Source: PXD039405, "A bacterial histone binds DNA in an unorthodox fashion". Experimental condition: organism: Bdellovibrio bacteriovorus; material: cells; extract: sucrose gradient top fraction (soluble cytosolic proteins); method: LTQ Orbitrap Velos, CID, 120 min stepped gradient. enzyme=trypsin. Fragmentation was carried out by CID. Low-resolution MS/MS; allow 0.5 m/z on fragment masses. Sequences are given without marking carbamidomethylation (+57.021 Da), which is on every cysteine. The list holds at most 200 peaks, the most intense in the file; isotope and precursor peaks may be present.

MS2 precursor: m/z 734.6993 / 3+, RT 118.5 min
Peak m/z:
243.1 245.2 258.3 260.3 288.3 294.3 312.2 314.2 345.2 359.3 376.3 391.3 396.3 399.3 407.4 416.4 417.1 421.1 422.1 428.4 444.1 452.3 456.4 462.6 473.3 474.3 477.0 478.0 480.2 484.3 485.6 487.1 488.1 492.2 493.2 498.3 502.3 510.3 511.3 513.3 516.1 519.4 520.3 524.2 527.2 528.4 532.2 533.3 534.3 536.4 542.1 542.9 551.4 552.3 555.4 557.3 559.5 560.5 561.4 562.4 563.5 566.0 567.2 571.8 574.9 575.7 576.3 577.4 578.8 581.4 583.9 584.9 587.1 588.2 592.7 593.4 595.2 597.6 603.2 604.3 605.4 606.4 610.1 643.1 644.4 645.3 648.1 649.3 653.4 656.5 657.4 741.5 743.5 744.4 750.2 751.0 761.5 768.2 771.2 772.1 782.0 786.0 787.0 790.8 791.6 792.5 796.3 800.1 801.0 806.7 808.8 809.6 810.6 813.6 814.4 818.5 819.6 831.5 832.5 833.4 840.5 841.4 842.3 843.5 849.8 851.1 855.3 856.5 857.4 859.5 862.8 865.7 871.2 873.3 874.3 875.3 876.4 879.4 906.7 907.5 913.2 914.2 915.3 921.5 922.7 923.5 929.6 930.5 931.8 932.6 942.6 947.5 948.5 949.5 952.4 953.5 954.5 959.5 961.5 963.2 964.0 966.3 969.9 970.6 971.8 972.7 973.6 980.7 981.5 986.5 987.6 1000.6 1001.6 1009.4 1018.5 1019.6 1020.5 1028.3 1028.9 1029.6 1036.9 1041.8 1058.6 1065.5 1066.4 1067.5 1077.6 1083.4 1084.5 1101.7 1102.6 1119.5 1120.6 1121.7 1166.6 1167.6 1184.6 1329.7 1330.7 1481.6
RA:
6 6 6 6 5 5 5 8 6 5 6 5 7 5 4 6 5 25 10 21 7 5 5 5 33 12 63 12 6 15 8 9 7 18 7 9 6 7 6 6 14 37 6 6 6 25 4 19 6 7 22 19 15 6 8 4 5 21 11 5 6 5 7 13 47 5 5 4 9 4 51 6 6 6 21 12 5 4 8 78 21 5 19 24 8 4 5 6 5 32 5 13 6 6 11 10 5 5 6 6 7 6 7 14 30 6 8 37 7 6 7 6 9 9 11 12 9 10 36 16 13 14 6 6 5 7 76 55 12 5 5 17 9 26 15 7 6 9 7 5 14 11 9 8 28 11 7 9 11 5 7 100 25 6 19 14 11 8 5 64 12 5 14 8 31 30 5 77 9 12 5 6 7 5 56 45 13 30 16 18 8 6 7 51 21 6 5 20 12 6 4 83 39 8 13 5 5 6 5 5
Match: EIDM[Oxidation]RPDPITADEVMNVIK [99%]
Chemical formula: C93H156N24O33S2 | Error: +2.4 ppm | Share of listed intensity explained: 41% | Protein: Glutamyl-tRNA amidotransferase (Bd0240, Q6MR59) | Location: 37-55 | Precursor neutral mass: 2201.076 Da | Residues whose order the peaks leave open: E1-I2, D3-D7, P8-I9, E13-V14, I18-K19
Peak labels:
mz,ion
260.3,y2
359.3,y3
473.3,y4
474.3,y4 M+1
487.1,b4-H2O
533.3,b9-H2O(2+)
560.5,y10(2+)
583.9,b10-H2O(2+)
592.7,b10(2+)
604.3,y5
605.4,y5 M+1
800.1,b14(2+)
832.5,y7
833.4,y7 M+1
855.3,b7-H2O
873.3,b7
874.3,b7 M+1
922.7,b16(2+) or y16(2+)
947.5,y8
948.5,y8 M+1
952.4,b8-H2O
953.5,b8-H2O M+1
971.8,b17(2+)
980.7,y17(2+)
1018.5,y9
1019.6,y9 M+1
1028.3,b18(2+) or y18-H2O(2+)
1065.5,b9-H2O
1066.4,b9-H2O M+1
1119.5,y10
1120.6,y10 M+1
1166.6,b10-H2O
1167.6,b10-H2O M+1
1184.6,b10
1329.7,y12
1330.7,y12 M+1